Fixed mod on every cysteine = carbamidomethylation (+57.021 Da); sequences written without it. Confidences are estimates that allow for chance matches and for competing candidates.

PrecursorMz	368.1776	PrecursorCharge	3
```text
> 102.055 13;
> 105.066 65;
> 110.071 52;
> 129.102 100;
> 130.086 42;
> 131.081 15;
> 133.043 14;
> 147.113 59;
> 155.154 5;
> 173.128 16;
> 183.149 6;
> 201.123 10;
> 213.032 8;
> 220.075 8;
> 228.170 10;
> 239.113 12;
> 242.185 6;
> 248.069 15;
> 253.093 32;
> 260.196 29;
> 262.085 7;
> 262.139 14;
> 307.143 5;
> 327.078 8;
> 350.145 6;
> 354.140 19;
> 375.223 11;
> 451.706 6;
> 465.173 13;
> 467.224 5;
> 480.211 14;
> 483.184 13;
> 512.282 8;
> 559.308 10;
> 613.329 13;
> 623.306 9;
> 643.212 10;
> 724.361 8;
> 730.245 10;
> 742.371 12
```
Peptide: LSCETHDLK
Est. probability: 0.99
Error: -1.3 ppm; Share of listed intensity explained: 61%; Bond coverage: 7 of 8; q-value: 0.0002; Taxon: Rattus norvegicus; Order not shown by the fragments: L1-S2
Fragment annotation: imm. E 102.06, imm. H 110.07, y1-H2O 129.10, y1-NH3 130.09, imm. C(cam) 133.04, y1 147.11, a2 173.13, b2 201.12, y2-H2O 242.19, y2 260.20, int. THD 354.14, y3 375.22, y7++ 451.71, int. THDL 467.22, int. ETHD 483.18, y4 512.28, y5 613.33, y6-H2O 724.36, y6 742.37

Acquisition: Species sampled: Rattus norvegicus. Sample details: method: nanoLC-MS/MS, data-dependent acquisition, label-free. For digestion, trypsin was used.